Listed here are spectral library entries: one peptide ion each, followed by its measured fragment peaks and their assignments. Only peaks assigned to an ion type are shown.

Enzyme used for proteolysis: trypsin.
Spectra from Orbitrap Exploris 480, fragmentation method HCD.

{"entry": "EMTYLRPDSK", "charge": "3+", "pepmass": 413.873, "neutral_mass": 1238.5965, "peaks": [[129.102, 1000, "y1-H2O"], [136.076, 328, "imm(Y)"], [234.145, 303, "y2"], [147.113, 206, "y1"], [490.264, 161, "y8^2"], [439.741, 137, "y7^2"], [130.086, 133, "y1-NH3"], [102.055, 132, "a1"], [358.209, 102, "y6^2"], [482.271, 93, "int LRPD"], [715.411, 81, "y6"], [104.053, 60, "imm(M)"], [430.734, 52, "y7-H2O^2"], [233.095, 46, "a2"]]}
Estimated probability: 99%

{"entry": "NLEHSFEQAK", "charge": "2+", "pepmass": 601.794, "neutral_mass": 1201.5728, "peaks": [[200.139, 1000, "a2"], [846.410, 816, "y7"], [709.351, 650, "y6"], [975.453, 609, "y8"], [228.134, 497, "b2"], [593.282, 476, "parent-NH3^2"], [129.102, 466, "y1-H2O"], [147.113, 428, "y1"], [423.708, 362, "y7^2"], [110.071, 346, "imm(H)"], [218.150, 248, "y2"], [479.225, 247, "y8-H2O^2"], [488.230, 218, "y8^2"], [857.378, 205, "b7"], [357.177, 205, "b3"], [130.086, 202, "y1-NH3"], [985.437, 191, "b8"], [544.772, 187, "y9^2"], [957.447, 185, "y8-H2O"], [622.319, 179, "y5"], [592.790, 170, "parent-H2O^2"], [102.055, 140, "imm(E)"], [494.236, 136, "b4"], [493.222, 125, "b8^2"], [1056.474, 114, "b9"], [267.109, 106, "int EH"], [581.266, 100, "b5"], [346.208, 98, "y3"], [101.071, 95, "imm(Q)"], [475.252, 92, "y4"], [414.703, 74, "y7-H2O^2"], [828.399, 72, "y7-H2O"], [329.182, 71, "a3"], [211.108, 67, "b2-NH3"], [728.336, 55, "b6"], [328.197, 53, "y3-H2O"], [466.242, 52, "a4"], [249.098, 49, "int EH-H2O"], [501.208, 49, "int EHSF"], [563.254, 47, "b5-H2O"], [340.150, 46, "b3-NH3"]]}
Estimated probability: 99%

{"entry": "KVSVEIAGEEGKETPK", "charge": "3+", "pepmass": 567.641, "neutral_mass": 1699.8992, "peaks": [[129.102, 1000, "y1-H2O"], [737.375, 237, "y14^2"], [561.965, 154, "parent-NH3^3"], [974.481, 146, "y9"], [1045.521, 131, "y10"], [787.409, 93, "y15^2 M+1"], [244.165, 84, "y2"], [659.373, 77, "y6"], [102.055, 75, "imm(E)"], [316.152, 74, "int SVE"], [786.910, 68, "y15^2"], [429.233, 68, "int SVEI"], [656.400, 68, "b6"], [644.319, 61, "y12^2"], [147.113, 59, "y1"], [543.313, 57, "b5"], [487.742, 52, "y9^2"], [523.262, 50, "y10^2"], [101.107, 44, "a1"], [693.859, 42, "y13^2"], [729.376, 37, "b14^2"], [579.806, 37, "y11^2"], [345.212, 32, "y3"], [728.370, 31, "y14-H2O^2"], [330.189, 31, "y6^2"], [1158.590, 31, "y11"]]}
Estimated probability: 99%

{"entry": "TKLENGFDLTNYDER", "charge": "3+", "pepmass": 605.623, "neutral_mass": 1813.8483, "peaks": [[696.294, 1000, "y5"], [797.342, 949, "y6"], [120.081, 872, "imm(F)"], [905.436, 781, "b8"], [304.162, 760, "y2"], [136.076, 484, "imm(Y)"], [582.251, 457, "y4"], [175.119, 325, "y1"], [230.149, 277, "b2"], [419.187, 272, "y3"], [679.264, 197, "y5-NH3"], [910.427, 182, "y7"], [1018.521, 181, "b9"], [215.139, 145, "int LT"], [643.342, 144, "b6"], [197.128, 128, "int LT-H2O"], [187.144, 121, "int LT-CO"], [453.221, 121, "b8^2"], [216.098, 111, "int TN"], [472.276, 109, "b4"], [1008.425, 108, "y8-NH3"], [102.055, 103, "imm(E)"]]}
Estimated probability: 99%